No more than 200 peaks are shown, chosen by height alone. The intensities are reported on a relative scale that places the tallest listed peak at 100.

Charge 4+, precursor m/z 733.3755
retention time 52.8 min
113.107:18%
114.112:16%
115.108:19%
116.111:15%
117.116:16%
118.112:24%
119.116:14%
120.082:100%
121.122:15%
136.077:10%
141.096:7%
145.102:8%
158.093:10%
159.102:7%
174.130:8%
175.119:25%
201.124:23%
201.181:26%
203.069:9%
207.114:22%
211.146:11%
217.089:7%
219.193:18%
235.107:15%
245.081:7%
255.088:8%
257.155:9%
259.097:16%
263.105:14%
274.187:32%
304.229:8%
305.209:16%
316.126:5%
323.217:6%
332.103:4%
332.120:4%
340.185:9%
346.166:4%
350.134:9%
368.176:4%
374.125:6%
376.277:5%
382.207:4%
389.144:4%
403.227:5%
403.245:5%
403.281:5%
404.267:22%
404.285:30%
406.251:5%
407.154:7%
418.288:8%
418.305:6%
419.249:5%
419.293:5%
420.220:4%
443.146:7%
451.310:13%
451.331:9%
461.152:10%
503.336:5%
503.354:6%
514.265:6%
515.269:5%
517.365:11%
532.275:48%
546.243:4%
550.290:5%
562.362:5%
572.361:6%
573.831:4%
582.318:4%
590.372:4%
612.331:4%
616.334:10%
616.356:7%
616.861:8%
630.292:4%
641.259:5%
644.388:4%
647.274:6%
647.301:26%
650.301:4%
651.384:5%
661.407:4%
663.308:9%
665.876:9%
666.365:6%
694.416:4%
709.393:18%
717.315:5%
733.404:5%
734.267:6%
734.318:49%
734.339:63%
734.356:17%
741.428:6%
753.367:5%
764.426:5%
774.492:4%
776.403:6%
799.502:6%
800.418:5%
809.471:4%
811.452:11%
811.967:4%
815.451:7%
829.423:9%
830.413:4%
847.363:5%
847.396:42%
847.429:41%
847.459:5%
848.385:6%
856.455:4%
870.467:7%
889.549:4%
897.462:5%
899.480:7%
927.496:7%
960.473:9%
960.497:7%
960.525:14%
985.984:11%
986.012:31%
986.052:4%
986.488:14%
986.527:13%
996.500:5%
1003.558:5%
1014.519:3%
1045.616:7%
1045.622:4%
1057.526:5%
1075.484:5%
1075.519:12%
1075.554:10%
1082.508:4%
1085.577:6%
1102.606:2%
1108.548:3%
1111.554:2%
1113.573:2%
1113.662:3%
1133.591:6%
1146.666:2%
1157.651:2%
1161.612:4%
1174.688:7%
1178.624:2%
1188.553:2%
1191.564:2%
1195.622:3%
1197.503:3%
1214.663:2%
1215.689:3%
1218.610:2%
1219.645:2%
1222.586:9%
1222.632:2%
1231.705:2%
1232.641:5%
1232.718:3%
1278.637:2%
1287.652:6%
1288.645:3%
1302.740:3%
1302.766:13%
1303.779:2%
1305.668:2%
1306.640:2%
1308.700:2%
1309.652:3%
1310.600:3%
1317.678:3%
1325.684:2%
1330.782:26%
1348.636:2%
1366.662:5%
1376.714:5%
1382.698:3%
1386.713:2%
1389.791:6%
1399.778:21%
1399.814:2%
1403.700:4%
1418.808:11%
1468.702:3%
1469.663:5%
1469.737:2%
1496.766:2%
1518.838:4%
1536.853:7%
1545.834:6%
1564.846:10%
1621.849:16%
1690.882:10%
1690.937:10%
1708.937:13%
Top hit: (itraq8)-VVSALRDEGVSFGSFDILSDEEVR - 99%
Modifications: an iTRAQ 8-plex tag on the N-terminus | Theoretical neutral mass: 2929.4976 Da | Explained intensity: 37% | Cleavages seen: 21 of 23 | Organism: Arachis hypogaea | Residues whose order the peaks leave open: R6-D7, L18-S19
Assignments: 175.119: y1, 274.187: y2, 403.227: y3, 532.275: y4, 647.301: y5, 847.429: y7, 960.497: y8, 1075.519: y9, 1222.586: y10, 1309.652: y11, 1366.662: y12, 404.285: b1, 503.354: b2, 590.372: b3, 661.407: b4, 774.492: b5, 1045.616: b7, 1174.688: b8, 1231.705: b9, 616.356: b9(2+), 1330.782: b10, 665.876: b10(2+), 709.393: b11(2+), 1564.846: b12, 811.452: b13(2+), 1708.937: b14, 986.012: b16(2+), 158.093: y1-17, 514.265: y4-18, 717.315: y6-17, 829.423: y7-18, 1057.526: y9-18, 1348.636: y12-18, 572.361: b3-18, 1157.651: b8-17, 1214.663: b9-17, 1399.778: b11-18, 1690.882: b14-18, 1133.591: b19-18(2+), 1302.766: a10, 350.134: int. SFD, 407.154: int. GSFD, 461.152: int. SDEE, 113.107: reporter ion, 114.112: reporter ion, 115.108: reporter ion, 116.111: reporter ion, 117.116: reporter ion, 118.112: reporter ion, 119.116: reporter ion, 121.122: reporter ion, 616.861: b9(2+) M+1, 1303.779: a10 M+1

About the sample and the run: The sample material stems from Arachis hypogaea. Sample conditions: run type: fraction series; material: shell; extract: high-pH reversed-phase peptide fraction; itraq channels: mixed treatment conditions. Proteolysis: trypsin. The peptides were measured on TripleTOF 5600.